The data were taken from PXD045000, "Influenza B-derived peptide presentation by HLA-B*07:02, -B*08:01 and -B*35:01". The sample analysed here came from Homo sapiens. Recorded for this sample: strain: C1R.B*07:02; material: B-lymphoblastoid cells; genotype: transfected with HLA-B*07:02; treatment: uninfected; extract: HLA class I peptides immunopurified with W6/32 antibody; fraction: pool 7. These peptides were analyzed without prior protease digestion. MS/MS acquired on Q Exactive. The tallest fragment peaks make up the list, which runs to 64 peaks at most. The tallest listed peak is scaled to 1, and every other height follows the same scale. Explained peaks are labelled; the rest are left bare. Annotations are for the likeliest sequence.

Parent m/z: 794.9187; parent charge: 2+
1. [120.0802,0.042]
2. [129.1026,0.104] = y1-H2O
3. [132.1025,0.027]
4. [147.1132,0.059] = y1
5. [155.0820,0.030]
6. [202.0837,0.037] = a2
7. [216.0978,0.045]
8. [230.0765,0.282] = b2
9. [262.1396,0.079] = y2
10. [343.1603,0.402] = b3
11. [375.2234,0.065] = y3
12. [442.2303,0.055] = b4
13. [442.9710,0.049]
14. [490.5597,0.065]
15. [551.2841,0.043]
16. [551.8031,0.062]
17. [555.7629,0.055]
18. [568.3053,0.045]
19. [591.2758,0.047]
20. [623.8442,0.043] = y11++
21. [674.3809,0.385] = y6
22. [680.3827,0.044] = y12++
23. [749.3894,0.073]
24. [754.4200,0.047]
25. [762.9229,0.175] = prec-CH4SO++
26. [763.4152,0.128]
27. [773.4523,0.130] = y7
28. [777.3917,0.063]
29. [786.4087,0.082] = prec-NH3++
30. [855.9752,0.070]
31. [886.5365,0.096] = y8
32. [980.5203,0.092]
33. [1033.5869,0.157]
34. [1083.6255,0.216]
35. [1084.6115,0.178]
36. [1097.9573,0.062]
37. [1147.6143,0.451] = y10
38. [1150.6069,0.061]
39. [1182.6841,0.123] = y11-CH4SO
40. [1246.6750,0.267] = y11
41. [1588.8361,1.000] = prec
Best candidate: NDIVNM[+15.9949]LVGNKIDK (99%)
Modifications: oxidation on M6; Calculated monoisotopic mass: 1587.8290 Da; Intensity explained: 70%; Bond coverage: 9 of 13; Source protein: Ras-related protein Rab-18 (RAB18, Q9NP72); Location: 113-126; Measured neutral mass: 1587.823 Da; Order taken from the database: N1-D2, N5-M6, G9-K11